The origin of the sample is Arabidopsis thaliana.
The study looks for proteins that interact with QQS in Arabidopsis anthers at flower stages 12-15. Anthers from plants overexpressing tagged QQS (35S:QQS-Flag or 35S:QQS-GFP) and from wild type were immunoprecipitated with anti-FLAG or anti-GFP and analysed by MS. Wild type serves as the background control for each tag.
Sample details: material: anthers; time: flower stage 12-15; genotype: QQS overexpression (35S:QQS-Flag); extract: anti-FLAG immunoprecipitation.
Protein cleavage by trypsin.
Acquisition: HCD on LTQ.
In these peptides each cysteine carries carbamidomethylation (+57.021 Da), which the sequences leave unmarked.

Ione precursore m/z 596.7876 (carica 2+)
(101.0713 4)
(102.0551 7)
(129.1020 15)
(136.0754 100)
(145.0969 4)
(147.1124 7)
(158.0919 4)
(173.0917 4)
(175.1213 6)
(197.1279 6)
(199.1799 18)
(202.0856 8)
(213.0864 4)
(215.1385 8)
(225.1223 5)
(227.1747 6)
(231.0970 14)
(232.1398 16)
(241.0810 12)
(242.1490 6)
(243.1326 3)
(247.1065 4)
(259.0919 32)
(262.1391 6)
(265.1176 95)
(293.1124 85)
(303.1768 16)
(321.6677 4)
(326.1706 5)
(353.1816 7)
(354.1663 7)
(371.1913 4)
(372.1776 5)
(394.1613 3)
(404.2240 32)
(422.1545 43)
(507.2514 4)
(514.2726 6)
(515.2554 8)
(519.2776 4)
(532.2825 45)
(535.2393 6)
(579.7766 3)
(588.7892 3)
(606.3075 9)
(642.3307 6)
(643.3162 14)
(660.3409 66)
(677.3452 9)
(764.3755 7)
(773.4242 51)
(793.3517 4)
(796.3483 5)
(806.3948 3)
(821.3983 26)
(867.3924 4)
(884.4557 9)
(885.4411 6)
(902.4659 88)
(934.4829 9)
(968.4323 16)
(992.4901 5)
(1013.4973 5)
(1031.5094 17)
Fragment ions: 147.11 [y1 +K] | 262.14 [y2 +D] | 519.28 [y5 +SGI] | 606.31 [y6 +S] | 677.35 [y7 +A] | 764.38 [y8 +S] | 821.40 [y9 +G] | 934.48 [y10 +I] | 259.09 [b2 +EE] | 372.18 [b3 +I] | 129.10 [y1-H2O] | 241.08 [b2-H2O] | 354.17 [b3-H2O] | 102.06 [a1] | 231.10 [a2]
First choice: EEIGSASSGIDK (90%)
Modifications: none
Molecular formula: C48H81N13O22
Theoretical neutral mass: 1191.5619 Da
Bonds covered: 8 of 11
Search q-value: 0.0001
Observed mass: 1191.561 Da
Order not shown by the fragments: S8-I10